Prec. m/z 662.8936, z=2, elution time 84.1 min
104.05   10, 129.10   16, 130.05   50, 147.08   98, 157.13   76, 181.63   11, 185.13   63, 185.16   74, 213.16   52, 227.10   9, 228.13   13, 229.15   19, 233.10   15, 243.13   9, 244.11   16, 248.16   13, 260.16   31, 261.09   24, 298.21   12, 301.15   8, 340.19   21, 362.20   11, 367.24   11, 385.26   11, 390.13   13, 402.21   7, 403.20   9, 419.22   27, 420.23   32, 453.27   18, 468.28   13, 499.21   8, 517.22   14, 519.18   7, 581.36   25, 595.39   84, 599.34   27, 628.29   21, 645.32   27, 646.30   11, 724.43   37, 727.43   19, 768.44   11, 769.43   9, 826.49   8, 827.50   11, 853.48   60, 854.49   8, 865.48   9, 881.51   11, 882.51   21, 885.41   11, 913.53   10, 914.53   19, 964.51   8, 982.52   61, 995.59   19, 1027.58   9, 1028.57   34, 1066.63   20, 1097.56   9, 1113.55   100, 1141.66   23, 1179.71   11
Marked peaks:
| m/z | ion |
|---|---|
| 147.08 | y(1) |
| 260.16 | y(2) |
| 599.34 | y(5) |
| 727.43 | y(6) |
| 913.53 | y(8) |
| 1027.58 | y(9) |
| 185.13 | b(2) |
| 130.05 | y(1)-NH3 |
| 243.13 | y(2)-NH3 |
| 157.13 | a(2) |
| 301.15 | int. NSV |
| 340.19 | int. PEL |
| 453.27 | int. PELL |
| 468.28 | int. KPEL |
Likeliest peptide: AILNSVKPELLQ (0.99)
Molecular formula: C60H105N15O18
Matched intensity: 29%
Protein's organism: Arabidopsis thaliana
Precursor neutral mass: 1323.773 Da
Termini: one end was not made by the enzyme
Residues whose order the peaks leave open: A1-I2, S5-V6, P8-L10

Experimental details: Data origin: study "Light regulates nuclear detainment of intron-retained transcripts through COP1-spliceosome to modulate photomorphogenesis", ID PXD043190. The biological material was derived from Arabidopsis thaliana. Recorded for this sample: genotype: DCS2 overexpression (YFP tag); treatment: immunoprecipitation bait DCS2 (YFP tag). Digestion protease: trypsin. Recorded with HCD fragmentation (instrument: Orbitrap Fusion).